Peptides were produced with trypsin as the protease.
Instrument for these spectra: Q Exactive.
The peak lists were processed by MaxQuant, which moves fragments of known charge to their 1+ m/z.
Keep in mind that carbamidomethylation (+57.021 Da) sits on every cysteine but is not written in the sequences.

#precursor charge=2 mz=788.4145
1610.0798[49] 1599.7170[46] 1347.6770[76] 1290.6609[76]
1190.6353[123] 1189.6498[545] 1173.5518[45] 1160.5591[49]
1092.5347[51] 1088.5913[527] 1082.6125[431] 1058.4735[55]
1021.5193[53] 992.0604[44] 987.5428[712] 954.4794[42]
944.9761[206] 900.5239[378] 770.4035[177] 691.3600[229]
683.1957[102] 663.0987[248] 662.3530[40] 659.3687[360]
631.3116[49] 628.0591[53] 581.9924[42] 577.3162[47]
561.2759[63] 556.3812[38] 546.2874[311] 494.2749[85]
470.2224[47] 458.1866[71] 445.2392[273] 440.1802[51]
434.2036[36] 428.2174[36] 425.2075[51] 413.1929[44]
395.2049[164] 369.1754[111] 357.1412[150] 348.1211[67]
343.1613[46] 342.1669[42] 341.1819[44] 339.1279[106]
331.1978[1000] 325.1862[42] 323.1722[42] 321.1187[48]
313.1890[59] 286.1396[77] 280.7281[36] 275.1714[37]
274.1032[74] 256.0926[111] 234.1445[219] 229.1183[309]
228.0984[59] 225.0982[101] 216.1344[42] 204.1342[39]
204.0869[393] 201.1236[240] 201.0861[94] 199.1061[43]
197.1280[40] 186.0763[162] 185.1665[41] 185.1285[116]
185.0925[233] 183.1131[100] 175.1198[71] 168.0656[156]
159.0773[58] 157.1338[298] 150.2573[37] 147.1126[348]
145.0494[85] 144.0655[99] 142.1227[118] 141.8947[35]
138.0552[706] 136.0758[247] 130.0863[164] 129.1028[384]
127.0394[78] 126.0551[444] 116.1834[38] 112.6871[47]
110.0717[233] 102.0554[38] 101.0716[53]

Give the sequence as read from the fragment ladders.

Since the precursor at m/z 788.4145 has charge 2+, its neutral mass is 1574.814 Da.

y ions read from the C-terminal end; the starting point is water plus a proton (19.018):
y1 147.1126: +128.0948 = K
y2 234.1445: +87.0319 = S
y3 331.1978: +97.0533 = P
y4 445.2392: +114.0414 = N
y5 546.2874: +101.0482 = T
y6 659.3687: +113.0813 = L/I
y8 900.5239: +241.1552 = a gap that fits L/I + Q (order open)
y9 987.5428: +87.0189 = S
y10 1088.5913: +101.0485 = T
y11 1189.6498: +101.0585 = T
Last y -> MH+ (whole peptide): 386.17 = unidentified residues

b ions read from the N-terminal end; the starting point is a proton (1.007):
b2 229.1183: +228.1110 = a gap that fits D + L/I, or E + V, or M + P (order open)
b3 286.1396: +57.0213 = G

The complement of y 1189.6498 lies 101.04 from b 286.1396: T

The steps fix [228.1110 Da]GTTTS[241.1552 Da]LTNPSK, where a mass stands for residues that they leave open. Any L could be I.

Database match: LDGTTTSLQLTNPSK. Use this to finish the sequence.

- LD: calculated 228.111, observed 228.1110
- LQ: calculated 241.143, observed 241.1552
Total: 1574.815 Da calculated, 1574.814 Da from the precursor.

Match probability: 0.99
Peak labels: 147.1126 y1; 234.1445 y2; 331.1978 y3; 445.2392 y4; 546.2874 y5; 659.3687 y6; 900.5239 y8; 987.5428 y9; 494.2749 y9++; 1088.5913 y10; 1189.6498 y11; 229.1183 b2; 286.1396 b3; 129.1028 y1-H2O; 130.0863 y1-NH3; 216.1344 y2-H2O; 313.1890 y3-H2O; 428.2174 y4-NH3; 770.4035 y7-NH3; 369.1754 b4-H2O; 470.2224 b5-H2O; 201.1236 a2; 159.0773 int GT; 185.0925 int PS; 256.0926 int DGT-H2O; 274.1032 int DGT; 101.0716 immonium Q